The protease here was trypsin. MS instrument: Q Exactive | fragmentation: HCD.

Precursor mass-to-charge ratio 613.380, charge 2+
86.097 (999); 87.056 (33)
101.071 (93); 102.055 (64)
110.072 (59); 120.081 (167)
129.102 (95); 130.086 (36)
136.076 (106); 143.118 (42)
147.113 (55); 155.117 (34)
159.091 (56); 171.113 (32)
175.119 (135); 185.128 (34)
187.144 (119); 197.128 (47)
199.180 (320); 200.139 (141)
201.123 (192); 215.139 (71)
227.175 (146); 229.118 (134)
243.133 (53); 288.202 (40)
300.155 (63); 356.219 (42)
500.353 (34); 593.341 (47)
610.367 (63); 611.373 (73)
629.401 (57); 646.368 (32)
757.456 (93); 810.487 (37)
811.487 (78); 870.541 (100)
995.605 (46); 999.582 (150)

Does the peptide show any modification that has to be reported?
None.

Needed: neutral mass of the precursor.
That works out to 1224.745 Da: (m/z − 1.00728) × 2.

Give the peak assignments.
mz,ion
175.119,y1 +R
288.202,y2 +L
500.353,y4 +LV
629.401,y5 +E
757.456,y6 +Q
870.541,y7 +L
999.582,y8 +E
227.175,b2 +LL
356.219,b3 +E
199.180,a2
215.139,internal-LE-CO
243.133,internal-LE
86.097,imm. L/I
101.071,imm. Q
102.055,imm. E

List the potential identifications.
LLELQELVLR
Assignment confidence: 0.99